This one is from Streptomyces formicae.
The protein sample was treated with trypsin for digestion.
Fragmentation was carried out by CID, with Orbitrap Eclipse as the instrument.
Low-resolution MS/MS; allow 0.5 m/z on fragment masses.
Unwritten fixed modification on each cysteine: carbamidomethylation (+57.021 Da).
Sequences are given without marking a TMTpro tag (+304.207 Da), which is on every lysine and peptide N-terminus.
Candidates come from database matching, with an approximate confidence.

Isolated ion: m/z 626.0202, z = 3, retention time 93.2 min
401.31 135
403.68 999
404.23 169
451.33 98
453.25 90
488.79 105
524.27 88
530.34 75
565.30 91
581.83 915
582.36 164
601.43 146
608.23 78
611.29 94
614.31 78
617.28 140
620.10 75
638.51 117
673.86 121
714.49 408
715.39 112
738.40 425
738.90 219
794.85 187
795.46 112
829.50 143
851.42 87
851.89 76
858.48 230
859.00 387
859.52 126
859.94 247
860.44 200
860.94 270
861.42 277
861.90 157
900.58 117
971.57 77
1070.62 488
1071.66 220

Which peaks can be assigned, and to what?
403.68 b_4++
581.83 b_8++
1070.62 y_10
738.40 b_11++
714.49 y_6
1071.66 y_10 isotope
794.85 b_12++
601.43 y_5
829.50 y_7
401.31 y_3
673.86 b_10++
638.51 b_9++
900.58 y_8
715.39 y_6 isotope
488.79 b_6++
453.25 b_5++
524.27 b_7++
851.42 b_13++
971.57 y_9
620.10 parent-H2O+++
530.34 y_4

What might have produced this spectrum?
RETDVAADLAELLR 99%